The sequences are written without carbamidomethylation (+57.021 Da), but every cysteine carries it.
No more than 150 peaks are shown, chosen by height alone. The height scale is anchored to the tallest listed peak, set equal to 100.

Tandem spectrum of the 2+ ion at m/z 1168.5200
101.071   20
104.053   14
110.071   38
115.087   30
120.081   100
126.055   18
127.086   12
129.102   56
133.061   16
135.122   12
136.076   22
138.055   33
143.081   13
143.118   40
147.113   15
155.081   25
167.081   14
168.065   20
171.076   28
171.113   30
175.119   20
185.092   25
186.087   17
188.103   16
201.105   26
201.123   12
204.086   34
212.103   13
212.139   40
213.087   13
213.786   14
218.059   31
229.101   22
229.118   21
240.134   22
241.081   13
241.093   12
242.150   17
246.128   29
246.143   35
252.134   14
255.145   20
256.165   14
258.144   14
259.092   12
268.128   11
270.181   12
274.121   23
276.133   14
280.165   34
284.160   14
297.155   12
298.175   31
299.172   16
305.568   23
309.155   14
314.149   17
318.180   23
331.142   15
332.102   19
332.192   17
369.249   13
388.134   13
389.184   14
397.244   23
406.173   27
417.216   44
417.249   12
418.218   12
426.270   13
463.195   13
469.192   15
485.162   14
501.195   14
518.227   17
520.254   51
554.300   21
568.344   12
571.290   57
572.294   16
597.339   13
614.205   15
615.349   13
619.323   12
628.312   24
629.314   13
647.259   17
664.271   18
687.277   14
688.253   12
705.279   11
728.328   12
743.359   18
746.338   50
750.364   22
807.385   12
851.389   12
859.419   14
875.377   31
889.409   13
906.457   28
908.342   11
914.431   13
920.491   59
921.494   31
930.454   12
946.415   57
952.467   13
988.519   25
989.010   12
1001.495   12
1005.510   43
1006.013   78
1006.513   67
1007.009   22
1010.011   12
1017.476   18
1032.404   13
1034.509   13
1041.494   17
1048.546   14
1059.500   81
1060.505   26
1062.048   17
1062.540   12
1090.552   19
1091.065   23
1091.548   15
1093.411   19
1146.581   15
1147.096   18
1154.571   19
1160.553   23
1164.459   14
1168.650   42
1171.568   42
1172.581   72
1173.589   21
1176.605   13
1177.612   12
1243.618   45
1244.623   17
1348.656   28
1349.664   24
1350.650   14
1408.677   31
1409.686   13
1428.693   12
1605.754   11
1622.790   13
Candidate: MKEEEVEALLAGQEDSNGCIN
Certainty: 0.99
Modified residues: only the fixed ones
Chemical formula: C94H154N26O39S2
Monoisotopic mass: 2335.0308 Da
Mass error: -2.3 ppm
Cleavages seen: 14 of 20
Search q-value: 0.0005
Protein: Myosin light chain 1/3, skeletal muscle isoform (Myl1, P05977)
Position in protein: 157-177
Taxon: Mus musculus
Residues whose order the peaks leave open: M1-E3, E5-V6, G12-Q13, E14-D15, S16-N17
Marked peaks: 101.07 [imm(Q)] | 104.05 [imm(M)] | 133.06 [y1] | 229.12 [y2-17] | 242.15 [int. LAG] | 246.14 [y2] | 331.14 [int. GCI] | 332.10 [int. NGC] | 369.25 [int. ALLA] | 388.13 [int. EEE] | 389.18 [b3] | 406.17 [y3] | 463.20 [y4] | 501.20 [b4-17] | 518.23 [b4] | 664.27 [y6] | 728.33 [b6-18] | 746.34 [b6] | 875.38 [b7] | 908.34 [y8] | 946.42 [b8] | 1041.49 [b9-18] | 1059.50 [b9] | 1060.51 [b9+i] | 1093.41 [y10] | 1154.57 [b10-18] | 1164.46 [y11] | 1172.58 [b10] | 1173.59 [b10+i] | 1243.62 [b11] | 1244.62 [b11+i] | 1428.69 [b13]

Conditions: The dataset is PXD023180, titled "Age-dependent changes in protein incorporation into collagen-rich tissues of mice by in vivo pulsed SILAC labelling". Taxonomy: Mus musculus. For digestion, trypsin was used. Ion dissociation was performed by HCD.